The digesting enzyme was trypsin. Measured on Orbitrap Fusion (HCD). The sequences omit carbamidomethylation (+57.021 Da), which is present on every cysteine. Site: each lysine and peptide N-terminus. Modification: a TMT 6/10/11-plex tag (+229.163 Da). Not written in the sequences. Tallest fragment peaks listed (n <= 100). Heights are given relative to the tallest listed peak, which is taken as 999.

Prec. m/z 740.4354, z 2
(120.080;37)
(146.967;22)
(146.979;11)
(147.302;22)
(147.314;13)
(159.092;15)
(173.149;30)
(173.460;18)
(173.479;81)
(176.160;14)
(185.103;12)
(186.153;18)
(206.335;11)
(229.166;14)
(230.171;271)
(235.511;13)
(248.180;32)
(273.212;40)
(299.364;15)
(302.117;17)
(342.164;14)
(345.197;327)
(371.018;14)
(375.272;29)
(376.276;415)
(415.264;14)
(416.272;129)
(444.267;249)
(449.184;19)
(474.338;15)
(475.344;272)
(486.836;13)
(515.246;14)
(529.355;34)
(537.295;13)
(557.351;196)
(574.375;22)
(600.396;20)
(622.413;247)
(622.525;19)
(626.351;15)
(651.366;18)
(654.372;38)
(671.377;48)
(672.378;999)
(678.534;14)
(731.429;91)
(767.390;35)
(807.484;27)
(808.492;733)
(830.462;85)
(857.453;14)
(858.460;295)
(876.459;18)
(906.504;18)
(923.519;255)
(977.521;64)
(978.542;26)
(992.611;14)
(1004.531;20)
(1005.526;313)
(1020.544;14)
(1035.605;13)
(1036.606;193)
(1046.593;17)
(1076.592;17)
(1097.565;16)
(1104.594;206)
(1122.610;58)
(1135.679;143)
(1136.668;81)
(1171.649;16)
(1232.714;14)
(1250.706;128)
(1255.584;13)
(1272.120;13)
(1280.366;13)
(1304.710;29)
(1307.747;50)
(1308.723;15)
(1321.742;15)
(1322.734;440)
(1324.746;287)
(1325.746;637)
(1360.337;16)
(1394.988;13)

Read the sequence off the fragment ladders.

For precursor m/z 740.4354 and charge 2+: neutral mass 1478.856 Da.

y ladder, starting at 19.018 for water plus a proton, read from the C-terminus:
y1 376.276: +357.258 = K(+229.16)
y2 475.344: +99.068 = V
y3 622.413: +147.069 = F
y4 808.492: +186.079 = W
y5 923.519: +115.027 = D
y6 1036.606: +113.087 = L/I
y7 1135.679: +99.073 = V
Spacing between the final y ion and MH+: 344.18 = D with the terminal +229.16

b ladder (N-terminus first), start = proton (1.007):
b1 345.197: +344.190 = D with the terminal +229.16
b2 444.267: +99.070 = V
b3 557.351: +113.084 = L/I
b4 672.378: +115.027 = D
b5 858.460: +186.082 = W
b6 1005.526: +147.066 = F
b7 1104.594: +99.068 = V
(MH+ - H2O) less the final b ion: 357.26 = K(+229.16)

Peptide match DVLDWFVK; calc. mass 1478.854 Da. The steps do not tell L from I, so the letters chosen there are not shown by the ladders.

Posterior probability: 99%
Assignments:
- 672.38: b4
- 808.49: y4
- 376.28: y1
- 345.20: b1
- 1005.53: b6
- 858.46: b5
- 475.34: y2
- 230.17: cleaved tag
- 923.52: y5
- 444.27: b2
- 622.41: y3
- 1104.59: b7
- 557.35: b3
- 1036.61: y6
- 1135.68: y7
- 416.27: a2
- 731.43: precursor-H2O²⁺
- 830.46: a5
- 654.37: b4-H2O
- 120.08: immonium F
- 529.36: a3
- 449.18: int(DWF)
- 1076.59: a7
- 159.09: immonium W